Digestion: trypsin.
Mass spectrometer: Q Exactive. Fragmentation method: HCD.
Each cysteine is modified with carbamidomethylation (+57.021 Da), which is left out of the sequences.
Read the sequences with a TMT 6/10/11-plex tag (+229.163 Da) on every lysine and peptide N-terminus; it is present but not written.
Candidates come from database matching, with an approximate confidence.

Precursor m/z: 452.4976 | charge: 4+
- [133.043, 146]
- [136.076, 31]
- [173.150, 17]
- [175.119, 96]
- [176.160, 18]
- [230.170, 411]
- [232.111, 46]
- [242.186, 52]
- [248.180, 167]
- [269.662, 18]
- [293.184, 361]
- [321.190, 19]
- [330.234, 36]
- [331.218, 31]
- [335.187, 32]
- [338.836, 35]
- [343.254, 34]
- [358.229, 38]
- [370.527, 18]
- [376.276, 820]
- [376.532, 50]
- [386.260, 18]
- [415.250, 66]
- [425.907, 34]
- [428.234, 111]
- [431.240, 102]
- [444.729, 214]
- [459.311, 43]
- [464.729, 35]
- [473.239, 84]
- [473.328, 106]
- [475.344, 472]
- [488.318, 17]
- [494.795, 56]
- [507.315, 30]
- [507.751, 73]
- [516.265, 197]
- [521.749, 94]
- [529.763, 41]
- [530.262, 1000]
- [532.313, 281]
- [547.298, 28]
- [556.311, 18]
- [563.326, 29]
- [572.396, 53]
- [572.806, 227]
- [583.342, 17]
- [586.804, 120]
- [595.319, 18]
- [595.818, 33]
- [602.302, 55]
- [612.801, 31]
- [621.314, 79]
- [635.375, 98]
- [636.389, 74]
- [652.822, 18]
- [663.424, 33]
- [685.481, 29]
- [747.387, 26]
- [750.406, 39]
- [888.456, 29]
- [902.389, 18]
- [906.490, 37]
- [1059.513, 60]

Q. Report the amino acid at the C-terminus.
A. K (lysine).

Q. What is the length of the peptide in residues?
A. The peptide is 11 residues long.

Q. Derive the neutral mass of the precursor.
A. It comes to 1805.961 Da, via (m/z − 1.00728) × 4.

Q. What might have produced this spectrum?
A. YRHSDGNLCVK
Match confidence: 99%

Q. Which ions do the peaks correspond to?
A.
- 376.276: y1 +K
- 475.344: y2 +V
- 635.375: y3 +C
- 888.456: b5
- 444.729: b5(2+)
- 473.239: b6(2+) +G
- 1059.513: b7 +N
- 530.262: b7(2+)
- 586.804: b8(2+) +L
- 621.314: y9-NH3(2+)
- 532.313: b2-NH3
- 335.187: b3-NH3(2+)
- 464.729: b6-NH3(2+)
- 521.749: b7-NH3(2+)
- 133.043: immonium C(cam)
- 136.076: immonium Y
- 230.170: intact tag

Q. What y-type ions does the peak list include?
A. y1, y2 and y3.

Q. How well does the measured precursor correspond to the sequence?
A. The computed m/z is 452.4976; the error is therefore 0.0 ppm.

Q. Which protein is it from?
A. Signal recognition particle 9 kDa protein (SRP9, P49458), residues 31 to 41.